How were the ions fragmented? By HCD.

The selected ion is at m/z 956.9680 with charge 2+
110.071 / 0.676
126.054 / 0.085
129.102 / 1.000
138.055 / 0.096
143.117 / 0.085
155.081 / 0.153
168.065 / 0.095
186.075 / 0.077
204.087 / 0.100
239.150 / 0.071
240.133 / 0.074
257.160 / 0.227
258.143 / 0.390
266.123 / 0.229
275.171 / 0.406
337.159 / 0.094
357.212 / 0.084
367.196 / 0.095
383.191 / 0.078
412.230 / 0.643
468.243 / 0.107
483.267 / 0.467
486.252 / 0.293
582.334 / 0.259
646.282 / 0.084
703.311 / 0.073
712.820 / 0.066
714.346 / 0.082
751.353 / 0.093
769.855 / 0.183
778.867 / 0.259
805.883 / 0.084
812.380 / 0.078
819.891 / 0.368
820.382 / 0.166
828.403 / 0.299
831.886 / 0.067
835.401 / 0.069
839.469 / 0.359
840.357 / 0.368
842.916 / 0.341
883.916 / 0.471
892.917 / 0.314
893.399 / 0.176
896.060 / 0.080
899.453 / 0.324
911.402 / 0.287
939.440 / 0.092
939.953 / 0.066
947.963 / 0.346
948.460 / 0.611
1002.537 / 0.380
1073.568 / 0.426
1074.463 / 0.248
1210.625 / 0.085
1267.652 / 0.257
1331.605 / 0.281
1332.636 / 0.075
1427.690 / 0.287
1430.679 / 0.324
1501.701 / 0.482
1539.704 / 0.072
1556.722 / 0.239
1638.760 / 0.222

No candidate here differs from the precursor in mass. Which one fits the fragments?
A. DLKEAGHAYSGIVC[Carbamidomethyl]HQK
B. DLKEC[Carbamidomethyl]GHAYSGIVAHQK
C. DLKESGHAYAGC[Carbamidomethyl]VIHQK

Candidate B, DLKEC[Carbamidomethyl]GHAYSGIVAHQK.

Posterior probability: 99%
Peaks accounted for: y1-H2O+ at 129.102; imm(H) at 110.071; y3+ at 412.230; precursor-NH3++ at 948.460; b14+ at 1501.701; b16++ at 883.916; y4+ at 483.267; y10+ at 1073.568; y2+ at 275.171; y2-NH3+ at 258.143; y9+ at 1002.537; b15++ at 819.891; b7+ at 840.357; y8+ at 839.469; precursor-H2O++ at 947.963; y15++ at 842.916; y16++ at 899.453; b13+ at 1430.679; b4+ at 486.252; b8+ at 911.402; y13+ at 1427.690; b12+ at 1331.605; y5+ at 582.334; y14++ at 778.867; y12+ at 1267.652; b9+ at 1074.463; y14+ at 1556.722; int. HQ at 266.123; y2-H2O+ at 257.160; b15+ at 1638.760; y14-H2O++ at 769.855; b8-H2O+ at 893.399; b4-H2O+ at 468.243; int. AHQ at 337.159; b14++ at 751.353; y11+ at 1210.625; b3+ at 357.212; b5+ at 646.282; y13++ at 714.346; b6+ at 703.311; y14-NH3+ at 1539.704